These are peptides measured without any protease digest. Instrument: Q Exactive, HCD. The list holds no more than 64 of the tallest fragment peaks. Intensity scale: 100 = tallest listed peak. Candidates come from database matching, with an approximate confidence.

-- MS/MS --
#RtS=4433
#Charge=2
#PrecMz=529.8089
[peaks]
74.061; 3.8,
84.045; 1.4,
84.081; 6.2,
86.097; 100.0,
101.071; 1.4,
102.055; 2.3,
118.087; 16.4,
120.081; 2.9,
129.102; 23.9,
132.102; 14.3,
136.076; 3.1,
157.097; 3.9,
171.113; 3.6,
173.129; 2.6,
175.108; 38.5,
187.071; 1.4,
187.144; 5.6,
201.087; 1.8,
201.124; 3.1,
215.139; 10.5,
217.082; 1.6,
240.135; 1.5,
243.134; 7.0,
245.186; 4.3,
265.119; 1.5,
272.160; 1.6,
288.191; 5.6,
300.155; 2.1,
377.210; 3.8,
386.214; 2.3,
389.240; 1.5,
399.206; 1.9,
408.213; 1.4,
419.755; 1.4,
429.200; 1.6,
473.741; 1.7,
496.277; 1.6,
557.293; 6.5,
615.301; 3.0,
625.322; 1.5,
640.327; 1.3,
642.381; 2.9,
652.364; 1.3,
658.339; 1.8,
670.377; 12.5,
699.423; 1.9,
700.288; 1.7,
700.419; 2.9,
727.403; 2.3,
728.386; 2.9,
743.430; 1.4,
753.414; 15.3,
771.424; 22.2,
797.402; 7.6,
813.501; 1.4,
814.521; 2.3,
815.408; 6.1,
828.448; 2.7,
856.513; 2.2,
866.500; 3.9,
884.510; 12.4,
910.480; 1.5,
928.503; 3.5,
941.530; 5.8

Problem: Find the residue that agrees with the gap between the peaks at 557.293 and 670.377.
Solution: The two peaks differ by 113.084; this matches leucine or isoleucine (L/I), residue mass 113.084.

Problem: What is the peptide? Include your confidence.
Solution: KEGELITIGV [0.99]

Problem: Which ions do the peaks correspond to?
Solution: 118.087 -> y1 | 175.108 -> y2 | 288.191 -> y3 | 389.240 -> y4 | 557.293 -> b5 | 670.377 -> b6 | 771.424 -> b7 | 386.214 -> b7++ | 884.510 -> b8 | 941.530 -> b9 | 157.097 -> y2-H2O | 240.135 -> b2-H2O | 652.364 -> b6-H2O | 753.414 -> b7-H2O | 377.210 -> b7-H2O++ | 866.500 -> b8-H2O | 642.381 -> a6 | 743.430 -> a7 | 856.513 -> a8 | 171.113 -> int. IG | 187.071 -> int. EG | 187.144 -> int. IT-CO | 215.139 -> int. IT | 243.134 -> int. EL | 272.160 -> int. TIG | 300.155 -> int. GEL | 429.200 -> int. EGEL | 74.061 -> imm(T) | 84.045 -> imm(E-H2O) | 84.081 -> imm(K-NH3) | 86.097 -> imm(L/I) | 102.055 -> imm(E)

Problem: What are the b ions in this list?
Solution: b5, b6, b7, b8 and b9.

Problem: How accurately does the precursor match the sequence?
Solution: Since the calculated m/z is 529.8082, the error works out to +1.2 ppm.